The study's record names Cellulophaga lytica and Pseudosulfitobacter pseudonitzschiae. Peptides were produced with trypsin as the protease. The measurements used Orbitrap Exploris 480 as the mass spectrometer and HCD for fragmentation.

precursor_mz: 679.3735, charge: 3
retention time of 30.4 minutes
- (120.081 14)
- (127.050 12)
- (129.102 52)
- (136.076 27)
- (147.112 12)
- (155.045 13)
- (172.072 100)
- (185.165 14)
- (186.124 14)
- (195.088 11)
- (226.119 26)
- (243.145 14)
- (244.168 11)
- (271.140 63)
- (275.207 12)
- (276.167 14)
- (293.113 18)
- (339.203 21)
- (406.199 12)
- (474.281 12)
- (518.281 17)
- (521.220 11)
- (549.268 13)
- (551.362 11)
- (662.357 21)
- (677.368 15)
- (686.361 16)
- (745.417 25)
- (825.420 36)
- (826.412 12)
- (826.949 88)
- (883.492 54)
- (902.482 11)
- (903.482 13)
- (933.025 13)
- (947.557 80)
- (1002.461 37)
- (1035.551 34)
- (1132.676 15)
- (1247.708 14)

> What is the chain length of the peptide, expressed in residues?
18 residues in total.

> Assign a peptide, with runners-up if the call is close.
GNVLYELDGKPALDLYKK - 99%

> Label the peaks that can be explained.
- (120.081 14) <unassigned>
- (127.050 12) <unassigned>
- (129.102 52) <y1-H2O>
- (136.076 27) <immonium Y>
- (147.112 12) <y1>
- (155.045 13) <b2-NH3>
- (172.072 100) <b2>
- (185.165 14) <unassigned>
- (186.124 14) <internal GK>
- (195.088 11) <unassigned>
- (226.119 26) <unassigned>
- (243.145 14) <a3>
- (244.168 11) <unassigned>
- (271.140 63) <b3>
- (275.207 12) <y2>
- (276.167 14) <unassigned>
- (293.113 18) <internal YE>
- (339.203 21) <unassigned>
- (406.199 12) <internal LYE>
- (474.281 12) <y8^2+>
- (518.281 17) <unassigned>
- (521.220 11) <unassigned>
- (549.268 13) <unassigned>
- (551.362 11) <unassigned>
- (662.357 21) <unassigned>
- (677.368 15) <unassigned>
- (686.361 16) <unassigned>
- (745.417 25) <y13^2+>
- (825.420 36) <unassigned>
- (826.412 12) <unassigned>
- (826.949 88) <y14^2+>
- (883.492 54) <y15^2+>
- (902.482 11) <unassigned>
- (903.482 13) <unassigned>
- (933.025 13) <y16^2+>
- (947.557 80) <y8>
- (1002.461 37) <unassigned>
- (1035.551 34) <unassigned>
- (1132.676 15) <y10>
- (1247.708 14) <y11>
Probable co-eluting peptide: IRGAGSSGNSDPLYIVDGMK (3+, m/z 679.67): y5 at 549.27 | y6 at 662.36 | b8 at 686.36 | y7 at 825.42 | b11 at 1002.46 | y9 at 1035.55